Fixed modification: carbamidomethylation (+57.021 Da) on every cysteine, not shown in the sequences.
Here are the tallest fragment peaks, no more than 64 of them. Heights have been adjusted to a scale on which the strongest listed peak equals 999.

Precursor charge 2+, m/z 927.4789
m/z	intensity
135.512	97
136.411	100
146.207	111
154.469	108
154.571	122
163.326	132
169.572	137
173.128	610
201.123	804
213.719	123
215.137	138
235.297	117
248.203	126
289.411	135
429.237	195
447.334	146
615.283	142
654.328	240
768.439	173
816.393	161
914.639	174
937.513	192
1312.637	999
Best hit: TVLDIGCGTGILSMFAAK
Posterior probability: 90%
Not ruled out: -
Modifications: only the fixed ones; Precursor error: +0.3 ppm; Bonds covered: 6 of 17; Stretches of unproven order: T1-V2, L3-D4, G6-G8, G10-L12, S13-K18
Matched peaks: 654.328 y6 | 937.513 y9 | 1312.637 y13 | 201.123 b2 | 429.237 b4 | 816.393 b8 | 173.128 a2

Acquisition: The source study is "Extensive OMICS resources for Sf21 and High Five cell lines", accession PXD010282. Species listed for the study: Spodoptera frugiperda and Trichoplusia ni. Experimental condition: strain: High Five; material: cells; extract: tryptic peptides, high pH reversed-phase prefractionated; method: MaxQuant Andromeda peak list, HCD FTMS. Enzymatic digestion was performed using trypsin. Processing: isotope clusters collapsed and converted to charge 1; other peaks left as measured.